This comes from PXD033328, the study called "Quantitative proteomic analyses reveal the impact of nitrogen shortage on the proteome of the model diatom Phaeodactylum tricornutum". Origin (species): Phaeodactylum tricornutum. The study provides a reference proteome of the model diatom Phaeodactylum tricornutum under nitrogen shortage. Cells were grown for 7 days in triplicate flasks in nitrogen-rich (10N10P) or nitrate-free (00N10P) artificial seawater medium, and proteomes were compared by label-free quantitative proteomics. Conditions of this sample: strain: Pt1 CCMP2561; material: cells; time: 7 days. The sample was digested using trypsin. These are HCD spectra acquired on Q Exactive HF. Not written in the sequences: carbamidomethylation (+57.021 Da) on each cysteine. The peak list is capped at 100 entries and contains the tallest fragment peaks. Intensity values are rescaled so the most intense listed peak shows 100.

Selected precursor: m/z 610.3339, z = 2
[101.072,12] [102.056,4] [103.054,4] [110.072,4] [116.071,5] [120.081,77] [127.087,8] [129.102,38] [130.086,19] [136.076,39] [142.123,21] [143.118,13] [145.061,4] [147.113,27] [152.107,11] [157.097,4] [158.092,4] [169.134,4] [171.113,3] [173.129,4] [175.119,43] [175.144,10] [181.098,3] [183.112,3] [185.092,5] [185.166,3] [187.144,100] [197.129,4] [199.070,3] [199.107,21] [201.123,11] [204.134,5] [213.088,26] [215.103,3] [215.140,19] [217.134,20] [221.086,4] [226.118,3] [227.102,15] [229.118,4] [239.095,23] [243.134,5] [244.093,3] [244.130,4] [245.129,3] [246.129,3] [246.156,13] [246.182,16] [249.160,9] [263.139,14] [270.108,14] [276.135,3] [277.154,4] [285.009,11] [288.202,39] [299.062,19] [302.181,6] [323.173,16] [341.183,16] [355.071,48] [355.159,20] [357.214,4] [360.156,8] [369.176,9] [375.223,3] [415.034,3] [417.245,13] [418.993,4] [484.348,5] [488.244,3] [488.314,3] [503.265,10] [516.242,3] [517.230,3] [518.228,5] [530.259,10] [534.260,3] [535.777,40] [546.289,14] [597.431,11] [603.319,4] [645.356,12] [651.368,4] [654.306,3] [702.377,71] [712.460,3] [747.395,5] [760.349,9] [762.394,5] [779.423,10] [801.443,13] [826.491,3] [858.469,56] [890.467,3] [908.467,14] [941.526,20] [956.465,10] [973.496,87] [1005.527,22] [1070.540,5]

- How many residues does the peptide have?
  The peptide is 10 residues long.

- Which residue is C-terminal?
  K, that is, lysine.

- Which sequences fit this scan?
  LTPEQYLEVK (almost certain, 99%)

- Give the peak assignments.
  101.072 → imm(Q)
102.056 → imm(E)
129.102 → y1-H2O+
130.086 → y1-NH3+
136.076 → imm(Y)
147.113 → y1+
187.144 → a2+
197.129 → b2-H2O+
215.140 → b2+
246.182 → y2+
355.159 → internal PEQ
357.214 → y3-H2O+
375.223 → y3+
488.314 → y4+
503.265 → y8++
518.228 → internal PEQY
651.368 → y5+
760.349 → internal PEQYLE
762.394 → y6-NH3+
779.423 → y6+
890.467 → y7-H2O+
908.467 → y7+
956.465 → b8-H2O+
1005.527 → y8+

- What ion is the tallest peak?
  The annotation at m/z 187.144 is a2+, which stands for the first 2 residues (LT), charge 1+, minus CO.